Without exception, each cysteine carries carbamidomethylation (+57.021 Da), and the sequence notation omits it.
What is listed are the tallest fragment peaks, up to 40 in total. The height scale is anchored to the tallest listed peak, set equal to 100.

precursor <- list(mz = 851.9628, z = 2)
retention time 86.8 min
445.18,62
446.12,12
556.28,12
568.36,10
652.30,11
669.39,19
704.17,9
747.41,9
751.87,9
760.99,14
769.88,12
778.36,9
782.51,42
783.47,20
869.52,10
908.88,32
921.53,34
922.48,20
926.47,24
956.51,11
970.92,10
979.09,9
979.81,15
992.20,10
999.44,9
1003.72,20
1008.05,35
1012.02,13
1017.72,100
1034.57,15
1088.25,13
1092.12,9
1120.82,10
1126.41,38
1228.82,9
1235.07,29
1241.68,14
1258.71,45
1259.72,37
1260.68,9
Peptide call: TIVKNILSSNSTPSLE
Estimated probability: 90%
PTMs: none
Backbone bonds with an ion: 6 of 15
Species: Schizosaccharomyces pombe
Neutral mass: 1701.911 Da
Order not fixed by the main ion series: T1-N5, N10-T12, P13-E16
Peak identities: y4+ = 445.18, b12+ = 1258.71, b7+ = 782.51, b12+ M+1 = 1259.72, y9+ = 921.53, b7+ M+1 = 783.47, y9+ M+1 = 922.48, b6+ = 669.39, y10+ = 1034.57, b12-NH3+ = 1241.68, b5+ = 556.28, y4+ M+1 = 446.12, b9+ = 956.51, b6-NH3+ = 652.30, b8+ = 869.52, y7+ = 747.41

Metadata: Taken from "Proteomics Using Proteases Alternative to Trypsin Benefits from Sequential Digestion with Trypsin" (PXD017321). The sample is from Schizosaccharomyces pombe OY26. Setup: LTQ Orbitrap Elite, CID. Fragment tolerance: 0.5 m/z.